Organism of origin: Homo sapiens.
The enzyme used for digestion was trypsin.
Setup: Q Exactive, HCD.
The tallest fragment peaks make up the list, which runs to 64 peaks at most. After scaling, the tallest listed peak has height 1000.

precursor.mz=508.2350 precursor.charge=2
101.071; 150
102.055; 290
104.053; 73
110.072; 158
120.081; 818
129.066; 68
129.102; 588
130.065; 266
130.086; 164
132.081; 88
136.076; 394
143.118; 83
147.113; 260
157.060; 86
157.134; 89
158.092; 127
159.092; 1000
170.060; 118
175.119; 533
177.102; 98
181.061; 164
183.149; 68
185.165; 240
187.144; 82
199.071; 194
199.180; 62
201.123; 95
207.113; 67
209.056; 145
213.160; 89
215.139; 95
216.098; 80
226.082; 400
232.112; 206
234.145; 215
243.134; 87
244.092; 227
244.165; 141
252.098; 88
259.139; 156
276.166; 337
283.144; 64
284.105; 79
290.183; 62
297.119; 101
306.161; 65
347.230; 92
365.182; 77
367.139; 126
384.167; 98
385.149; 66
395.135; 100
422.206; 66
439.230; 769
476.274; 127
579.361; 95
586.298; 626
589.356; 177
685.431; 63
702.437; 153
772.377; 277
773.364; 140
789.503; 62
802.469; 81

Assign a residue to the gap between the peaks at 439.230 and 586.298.
The gap amounts to 147.068; the matching residue is phenylalanine (F) at residue mass 147.068.

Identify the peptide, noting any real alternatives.
ENWFYTR 99%

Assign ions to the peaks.
175.119 [y1], 276.166 [y2], 439.230 [y3], 586.298 [y4], 772.377 [y5], 244.092 [b2], 158.092 [y1-NH3], 259.139 [y2-NH3], 422.206 [y3-NH3], 226.082 [b2-H2O], 102.055 [a1], 216.098 [a2], 120.081 [imm F], 136.076 [imm Y], 159.092 [imm W]

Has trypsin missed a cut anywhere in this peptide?
No, none.

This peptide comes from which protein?
Small ribosomal subunit protein eS19 (RPS19, P39019), residues 50 to 56.

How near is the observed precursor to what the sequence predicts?
A theoretical m/z of 508.2352 puts the error at -0.5 ppm.